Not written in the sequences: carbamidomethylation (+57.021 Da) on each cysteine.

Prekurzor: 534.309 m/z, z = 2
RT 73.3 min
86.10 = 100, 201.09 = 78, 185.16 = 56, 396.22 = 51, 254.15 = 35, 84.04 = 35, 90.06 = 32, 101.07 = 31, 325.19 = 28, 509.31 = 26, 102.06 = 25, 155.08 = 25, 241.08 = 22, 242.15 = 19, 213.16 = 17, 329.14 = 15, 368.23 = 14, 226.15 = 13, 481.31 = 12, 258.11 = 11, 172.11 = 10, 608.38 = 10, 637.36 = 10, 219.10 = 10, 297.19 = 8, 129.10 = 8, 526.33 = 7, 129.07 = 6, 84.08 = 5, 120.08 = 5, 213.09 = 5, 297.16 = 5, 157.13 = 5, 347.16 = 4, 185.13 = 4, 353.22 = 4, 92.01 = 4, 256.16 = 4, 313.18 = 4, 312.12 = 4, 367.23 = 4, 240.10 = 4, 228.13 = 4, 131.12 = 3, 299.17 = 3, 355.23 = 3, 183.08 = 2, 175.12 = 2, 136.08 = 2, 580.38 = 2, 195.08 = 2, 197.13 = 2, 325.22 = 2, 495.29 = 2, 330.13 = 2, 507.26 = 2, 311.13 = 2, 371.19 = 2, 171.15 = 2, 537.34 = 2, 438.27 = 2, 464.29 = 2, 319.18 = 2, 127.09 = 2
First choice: VLPGVAALQEA, secure
Mods: none | Theoretical neutral mass: 1066.6023 Da | Explained intensity: 79% | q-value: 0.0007 | From protein: Phosphoglycerate kinase (PANT1444_LOCUS16923, A0A7S0F4H3) | Protein positions: 426-436 | Species: Phaeocystis antarctica | Observed mass: 1066.603 Da | Residues whose order the peaks leave open: V1-L2, P3-G4, V5-A6
Annotation: 84.04 is imm E-H2O; 86.10 is imm L/I; 90.06 is y1; 101.07 is imm Q; 102.06 is imm E; 127.09 is PG-CO internal; 155.08 is PG internal; 157.13 is AL-CO internal; 185.13 is AL internal; 185.16 is a2; 201.09 is y2-H2O; 213.16 is b2; 219.10 is y2; 228.13 is GVA internal; 240.10 is QE-H2O internal; 242.15 is LQ internal; 254.15 is PGV internal; 256.16 is AAL internal; 258.11 is QE internal; 299.17 is GVAA internal; 313.18 is ALQ internal; 325.19 is PGVA internal; 329.14 is y3-H2O; 330.13 is y3-NH3; 347.16 is y3; 355.23 is VAAL internal; 367.23 is b4; 371.19 is LQE internal; 396.22 is PGVAA internal; 509.31 is PGVAAL internal; 537.34 is b6; 580.38 is a7; 608.38 is b7

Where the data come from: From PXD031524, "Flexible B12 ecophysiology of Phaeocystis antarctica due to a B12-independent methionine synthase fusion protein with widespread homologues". The sample originates from Phaeocystis antarctica. The study examines how the Antarctic haptophyte Phaeocystis antarctica responds to a matrix of iron and vitamin B12 conditions, testing whether it requires B12. Cultures were analysed by label-free shotgun proteomics with proteogenomics, which detected a B12-independent methionine synthase fusion protein (MetE-fusion). enzyme=trypsin. The instrument used was Q Exactive.